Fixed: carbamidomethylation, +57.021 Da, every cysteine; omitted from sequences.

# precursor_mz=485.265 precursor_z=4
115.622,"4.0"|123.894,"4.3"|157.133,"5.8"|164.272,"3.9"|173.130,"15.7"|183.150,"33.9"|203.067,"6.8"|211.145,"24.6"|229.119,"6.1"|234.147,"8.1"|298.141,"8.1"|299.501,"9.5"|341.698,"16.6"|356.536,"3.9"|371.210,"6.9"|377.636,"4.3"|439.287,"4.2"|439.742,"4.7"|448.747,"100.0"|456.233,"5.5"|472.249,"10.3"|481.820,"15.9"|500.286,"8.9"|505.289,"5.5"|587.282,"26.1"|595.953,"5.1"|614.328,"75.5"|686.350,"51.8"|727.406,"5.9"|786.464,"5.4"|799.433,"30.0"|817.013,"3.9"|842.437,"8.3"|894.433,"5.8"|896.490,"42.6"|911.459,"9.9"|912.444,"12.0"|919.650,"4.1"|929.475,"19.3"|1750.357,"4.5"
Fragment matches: 234.147 y2 +SK, 371.210 y3 +H, 472.249 y4 +T, 587.282 y5 +D, 686.350 y6 +V, 799.433 y7 +L, 896.490 y8 +P, 448.747 y8++, 299.501 y8+++, 505.289 y9++ +L, 500.286 b4, 614.328 b5 +N, 727.406 b6 +L, 842.437 b7 +D, 929.475 b8 +S, 439.742 y8-H2O++, 911.459 b8-H2O, 912.444 b8-NH3, 456.233 b8-H2O++, 183.150 LP-CO internal, 203.067 DS internal, 211.145 LP internal, 229.119 LD internal
Rank 1: LRETNLDSLPLVDTHSK (99%)
Mods: none | Theoretical neutral mass: 1937.0218 Da | Matched intensity: 82% | Observed mass: 1937.031 Da | Order not shown by the fragments: L1-T4, S16-K17

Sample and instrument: organism=Homo sapiens. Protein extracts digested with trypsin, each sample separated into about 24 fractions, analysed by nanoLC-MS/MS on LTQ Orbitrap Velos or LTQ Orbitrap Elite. Ion dissociation was performed by HCD.